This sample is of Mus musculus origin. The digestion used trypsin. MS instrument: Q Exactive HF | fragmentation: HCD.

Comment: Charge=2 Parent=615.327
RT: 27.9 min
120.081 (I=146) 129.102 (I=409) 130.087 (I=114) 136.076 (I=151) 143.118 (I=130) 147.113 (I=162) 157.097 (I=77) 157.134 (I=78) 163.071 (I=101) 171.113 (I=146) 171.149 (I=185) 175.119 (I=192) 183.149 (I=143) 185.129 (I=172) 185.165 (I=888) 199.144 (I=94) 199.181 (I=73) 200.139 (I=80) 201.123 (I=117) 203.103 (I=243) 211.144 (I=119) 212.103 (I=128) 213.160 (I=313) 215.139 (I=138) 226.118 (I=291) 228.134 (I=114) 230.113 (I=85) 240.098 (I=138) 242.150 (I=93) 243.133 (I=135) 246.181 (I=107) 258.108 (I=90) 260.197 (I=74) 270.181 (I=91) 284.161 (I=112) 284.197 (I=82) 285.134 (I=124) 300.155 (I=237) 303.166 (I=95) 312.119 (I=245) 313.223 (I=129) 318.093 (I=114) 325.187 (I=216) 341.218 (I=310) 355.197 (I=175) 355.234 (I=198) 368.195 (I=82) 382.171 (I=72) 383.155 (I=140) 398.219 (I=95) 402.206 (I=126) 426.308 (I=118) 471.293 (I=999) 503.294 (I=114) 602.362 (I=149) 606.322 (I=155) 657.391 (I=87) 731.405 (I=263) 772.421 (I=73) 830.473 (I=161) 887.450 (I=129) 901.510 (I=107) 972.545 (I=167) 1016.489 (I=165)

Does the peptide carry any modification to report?
No modification to report.

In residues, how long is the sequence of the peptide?
Peptide length = 11 residues.

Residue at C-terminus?
Arginine, R.

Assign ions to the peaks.
y1 (175.119) | y4 (503.294) | y5 (602.362) | y6 (731.405) | y7 (830.473) | y8 (901.510) | y9 (972.545) | b2 (258.108) | b2-H2O (240.098) | b3-NH3 (312.119) | b4-H2O (382.171) | b4-NH3 (383.155) | a2 (230.113) | precursor-H2O^2 (606.322)

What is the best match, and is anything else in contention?
QEAAVEVSQLR - 99%

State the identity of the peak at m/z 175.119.
Peak m/z 175.119 -> y1: the last residue (R), charge 1+.

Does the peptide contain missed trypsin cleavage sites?
None present.